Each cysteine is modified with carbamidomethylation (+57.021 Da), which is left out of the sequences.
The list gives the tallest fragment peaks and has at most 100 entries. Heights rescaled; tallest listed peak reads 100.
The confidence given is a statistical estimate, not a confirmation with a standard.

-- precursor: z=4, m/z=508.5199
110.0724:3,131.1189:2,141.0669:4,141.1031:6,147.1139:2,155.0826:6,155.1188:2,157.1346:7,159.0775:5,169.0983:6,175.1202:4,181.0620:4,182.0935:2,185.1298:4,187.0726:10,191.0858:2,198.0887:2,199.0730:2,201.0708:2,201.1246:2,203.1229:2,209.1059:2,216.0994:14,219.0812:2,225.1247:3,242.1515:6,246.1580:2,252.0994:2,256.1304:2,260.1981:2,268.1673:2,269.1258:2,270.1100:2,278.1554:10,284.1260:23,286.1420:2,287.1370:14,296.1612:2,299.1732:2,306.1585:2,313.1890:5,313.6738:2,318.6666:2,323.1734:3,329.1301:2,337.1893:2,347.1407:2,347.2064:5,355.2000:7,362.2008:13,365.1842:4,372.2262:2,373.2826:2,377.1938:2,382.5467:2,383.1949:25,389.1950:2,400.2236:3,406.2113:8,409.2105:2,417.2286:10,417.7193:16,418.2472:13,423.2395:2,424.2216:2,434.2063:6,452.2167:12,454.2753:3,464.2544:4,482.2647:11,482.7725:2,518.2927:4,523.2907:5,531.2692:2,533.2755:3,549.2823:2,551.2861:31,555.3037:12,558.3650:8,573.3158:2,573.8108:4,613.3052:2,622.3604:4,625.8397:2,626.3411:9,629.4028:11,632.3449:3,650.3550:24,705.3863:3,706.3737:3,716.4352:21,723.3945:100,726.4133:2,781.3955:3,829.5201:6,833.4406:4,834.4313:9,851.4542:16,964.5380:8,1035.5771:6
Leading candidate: PAPGEVVMSQAIQPAHATAR (99%)
Modifications: none; Formula: C87H143N27O27S; Mass error: +6.8 ppm; Bond coverage: 16 of 19; Protein match: Acetyl-coenzyme A thioesterase (ACOT12, Q8WYK0); Order taken from the database: P1-A2, P3-G4, S9-Q10
Interpreted peaks: {"175.1202": "y1", "246.1580": "y2", "347.2064": "y3", "418.2472": "y4", "555.3037": "y5", "278.1554": "y5^2", "626.3411": "y6", "313.6738": "y6^2", "723.3945": "y7", "362.2008": "y7^2", "851.4542": "y8", "964.5380": "y9", "482.7725": "y9^2", "1035.5771": "y10", "518.2927": "y10^2", "625.8397": "y12^2", "169.0983": "b2", "323.1734": "b4", "452.2167": "b5", "551.2861": "b6", "650.3550": "b7", "781.3955": "b8", "705.3863": "y7-18", "706.3737": "y7-17", "833.4406": "y8-18", "834.4313": "y8-17", "417.2286": "y8-18^2", "417.7193": "y8-17^2", "573.3158": "y11-18^2", "573.8108": "y11-17^2", "434.2063": "b5-18", "533.2755": "b6-18", "632.3449": "b7-18", "141.1031": "a2", "424.2216": "a5", "523.2907": "a6", "622.3604": "a7", "155.0826": "int(PG)", "157.1346": "int(AI-28)", "185.1298": "int(AI)", "191.0858": "int(MS-28)", "198.0887": "int(SQ-18)", "201.0708": "int(MS-18)", "209.1059": "int(AH)", "216.0994": "int(SQ)", "219.0812": "int(MS)", "242.1515": "int(IQ)", "269.1258": "int(SQA-18)", "284.1260": "int(PGE)", "286.1420": "int(GEV)", "287.1370": "int(SQA)", "306.1585": "int(PAH)", "313.1890": "int(QAI)", "329.1301": "int(MSQ-18)", "347.1407": "int(MSQ)", "377.1938": "int(PAHA)", "383.1949": "int(PGEV)", "400.2236": "int(SQAI)", "482.2647": "int(PGEVV)", "549.2823": "int(PAHATA)", "613.3052": "int(PGEVVM)", "110.0724": "imm H"}
Probably mixed in: GELSAGQLLK [z=2] - y1 147.1139, b2 187.0726, y2 260.1981, y3 373.2826, y5 558.3650, y6 629.4028, y7 716.4352, y8 829.5201

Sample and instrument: Species of origin: Homo sapiens. The proteins were cleaved with trypsin. Ions fragmented via HCD.